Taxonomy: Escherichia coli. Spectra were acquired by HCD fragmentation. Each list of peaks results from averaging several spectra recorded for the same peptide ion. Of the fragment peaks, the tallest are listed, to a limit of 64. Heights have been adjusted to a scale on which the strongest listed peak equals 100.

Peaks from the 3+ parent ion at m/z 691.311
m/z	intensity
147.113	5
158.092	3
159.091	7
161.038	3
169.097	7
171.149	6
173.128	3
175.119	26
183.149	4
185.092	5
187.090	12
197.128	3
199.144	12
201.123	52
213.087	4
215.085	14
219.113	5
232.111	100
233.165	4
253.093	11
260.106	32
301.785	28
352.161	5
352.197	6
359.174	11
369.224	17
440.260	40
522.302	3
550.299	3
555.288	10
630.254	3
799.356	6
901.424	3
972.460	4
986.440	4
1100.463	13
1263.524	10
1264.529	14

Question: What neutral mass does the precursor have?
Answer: From (m/z − 1.00728) × 3 we get 2070.911 Da.

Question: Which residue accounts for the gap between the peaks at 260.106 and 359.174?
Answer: The difference is 99.068, which corresponds to valine (V), residue mass 99.068.

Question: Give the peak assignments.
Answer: 158.092 y1-NH3+; 159.091 imm W; 169.097 AP internal; 171.149 VV-CO internal; 175.119 y1+; 199.144 VV internal; 232.111 a2+; 253.093 DH internal; 260.106 b2+; 352.161 VDH internal; 352.197 y3-NH3+; 359.174 b3+; 369.224 y3+; 440.260 y4+; 555.288 y5+; 799.356 y7+; 972.460 b8+; 1100.463 y9+; 1263.524 y10+; 1264.529 y10+ isotope

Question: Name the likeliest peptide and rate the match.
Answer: C(cam)VVVVDHYDWEDDAPPR
Reliability: 99%

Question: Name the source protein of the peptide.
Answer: Glycogen debranching enzyme (glgX, P15067), residues 129 to 145.